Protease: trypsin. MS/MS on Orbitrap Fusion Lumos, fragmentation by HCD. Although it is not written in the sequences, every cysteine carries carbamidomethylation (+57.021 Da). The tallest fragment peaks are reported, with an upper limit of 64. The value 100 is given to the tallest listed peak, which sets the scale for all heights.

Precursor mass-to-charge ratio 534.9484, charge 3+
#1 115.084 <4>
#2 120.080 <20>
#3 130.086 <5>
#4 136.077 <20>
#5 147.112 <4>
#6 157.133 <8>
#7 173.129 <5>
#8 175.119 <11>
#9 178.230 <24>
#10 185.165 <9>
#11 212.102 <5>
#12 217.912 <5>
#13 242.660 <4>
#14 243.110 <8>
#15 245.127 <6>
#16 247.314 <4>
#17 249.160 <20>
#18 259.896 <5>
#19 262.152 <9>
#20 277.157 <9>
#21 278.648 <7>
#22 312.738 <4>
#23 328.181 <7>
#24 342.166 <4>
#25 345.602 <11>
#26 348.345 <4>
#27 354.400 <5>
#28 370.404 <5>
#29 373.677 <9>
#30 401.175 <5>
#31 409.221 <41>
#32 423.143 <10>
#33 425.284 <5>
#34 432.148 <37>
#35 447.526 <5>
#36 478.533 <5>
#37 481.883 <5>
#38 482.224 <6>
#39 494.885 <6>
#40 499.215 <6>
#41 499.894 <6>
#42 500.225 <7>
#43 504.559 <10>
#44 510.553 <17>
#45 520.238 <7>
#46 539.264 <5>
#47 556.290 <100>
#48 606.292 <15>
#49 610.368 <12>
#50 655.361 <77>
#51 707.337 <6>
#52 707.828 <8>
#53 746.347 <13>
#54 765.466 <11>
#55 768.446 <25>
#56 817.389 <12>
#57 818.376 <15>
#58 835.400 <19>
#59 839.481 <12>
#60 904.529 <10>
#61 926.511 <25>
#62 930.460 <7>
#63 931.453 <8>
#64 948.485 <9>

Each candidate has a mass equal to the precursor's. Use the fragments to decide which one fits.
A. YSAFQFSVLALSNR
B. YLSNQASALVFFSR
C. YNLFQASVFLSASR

Option B: YLSNQASALVFFSR. In terms of matched b and y ions, the counts are 1 for A, 14 for B and 2 for C.

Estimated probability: 99%
Marked peaks: 120.080: immonium F, 136.077: immonium Y, 175.119: y1, 243.110: internal-NQ, 245.127: y2-NH3, 249.160: a2, 262.152: y2, 277.157: b2, 278.648: y4++, 328.181: y5++, 409.221: y3, 539.264: y4-NH3, 556.290: y4, 606.292: b5, 655.361: y5, 746.347: b7-H2O, 768.446: y6, 817.389: b8-H2O, 818.376: b8-NH3, 835.400: b8, 839.481: y7, 926.511: y8, 930.460: b9-H2O, 931.453: b9-NH3, 948.485: b9